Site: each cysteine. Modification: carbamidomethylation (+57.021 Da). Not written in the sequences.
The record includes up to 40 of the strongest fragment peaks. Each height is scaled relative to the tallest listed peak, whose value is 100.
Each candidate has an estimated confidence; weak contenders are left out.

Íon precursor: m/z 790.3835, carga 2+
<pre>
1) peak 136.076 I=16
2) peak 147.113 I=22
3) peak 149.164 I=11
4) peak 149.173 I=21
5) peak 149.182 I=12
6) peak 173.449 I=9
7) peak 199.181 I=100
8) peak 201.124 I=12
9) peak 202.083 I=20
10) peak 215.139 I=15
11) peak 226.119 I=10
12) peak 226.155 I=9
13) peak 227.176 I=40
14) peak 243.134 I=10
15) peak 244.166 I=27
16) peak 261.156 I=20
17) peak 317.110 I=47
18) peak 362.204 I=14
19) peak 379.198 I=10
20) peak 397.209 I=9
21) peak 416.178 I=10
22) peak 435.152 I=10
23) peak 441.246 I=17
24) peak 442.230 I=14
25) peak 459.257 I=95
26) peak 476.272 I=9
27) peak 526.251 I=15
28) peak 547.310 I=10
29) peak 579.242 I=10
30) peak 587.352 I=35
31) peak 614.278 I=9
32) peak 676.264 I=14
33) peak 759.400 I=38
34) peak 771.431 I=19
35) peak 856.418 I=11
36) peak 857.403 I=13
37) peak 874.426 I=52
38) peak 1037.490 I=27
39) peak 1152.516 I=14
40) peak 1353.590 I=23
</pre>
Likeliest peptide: LLSNDYN[+0.9840]GDKPTNK
ID confidence: 0.99
Mods: deamidation on N7 | Elemental formula: C67H106N18O26 | Error: -0.1 ppm | Matched intensity: 75% | Backbone bonds with an ion: 10 of 13 | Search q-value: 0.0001 | From protein: Rhodanese-like protein (HMPREF0397_1546, D5REB1) | Location: 82-95 | Protein's organism: Fusobacterium nucleatum
Explained peaks:
<pre>
1) peak 136.076 I=16 [immonium Y]
2) peak 147.113 I=22 [y1]
3) peak 149.164 I=11 [none]
4) peak 149.173 I=21 [none]
5) peak 149.182 I=12 [none]
6) peak 173.449 I=9 [none]
7) peak 199.181 I=100 [a2]
8) peak 201.124 I=12 [internal LS]
9) peak 202.083 I=20 [internal SN]
10) peak 215.139 I=15 [none]
11) peak 226.119 I=10 [none]
12) peak 226.155 I=9 [internal KP]
13) peak 227.176 I=40 [b2]
14) peak 243.134 I=10 [none]
15) peak 244.166 I=27 [none]
16) peak 261.156 I=20 [y2]
17) peak 317.110 I=47 [internal SND]
18) peak 362.204 I=14 [y3]
19) peak 379.198 I=10 [none]
20) peak 397.209 I=9 [none]
21) peak 416.178 I=10 [internal N[+0.9840]GDK]
22) peak 435.152 I=10 [none]
23) peak 441.246 I=17 [y4-H2O]
24) peak 442.230 I=14 [y4-NH3]
25) peak 459.257 I=95 [y4]
26) peak 476.272 I=9 [none]
27) peak 526.251 I=15 [b5-NH3]
28) peak 547.310 I=10 [none]
29) peak 579.242 I=10 [none]
30) peak 587.352 I=35 [y5]
31) peak 614.278 I=9 [none]
32) peak 676.264 I=14 [none]
33) peak 759.400 I=38 [y7]
34) peak 771.431 I=19 [none]
35) peak 856.418 I=11 [y8-H2O]
36) peak 857.403 I=13 [y8-NH3]
37) peak 874.426 I=52 [y8]
38) peak 1037.490 I=27 [y9]
39) peak 1152.516 I=14 [y10]
40) peak 1353.590 I=23 [y12]
</pre>

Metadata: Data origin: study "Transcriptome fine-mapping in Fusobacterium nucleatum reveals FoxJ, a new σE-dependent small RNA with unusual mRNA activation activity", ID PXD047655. Species sampled: Fusobacterium nucleatum subsp. nucleatum ATCC 23726. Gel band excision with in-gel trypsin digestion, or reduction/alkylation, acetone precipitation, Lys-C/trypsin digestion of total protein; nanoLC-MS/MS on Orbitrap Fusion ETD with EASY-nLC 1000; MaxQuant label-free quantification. The sample: strain: ATCC 23726; material: cells; genome: NZ_CP028109.1. Protein cleavage by trypsin. Fragmentation was carried out by HCD, with Orbitrap Fusion as the instrument.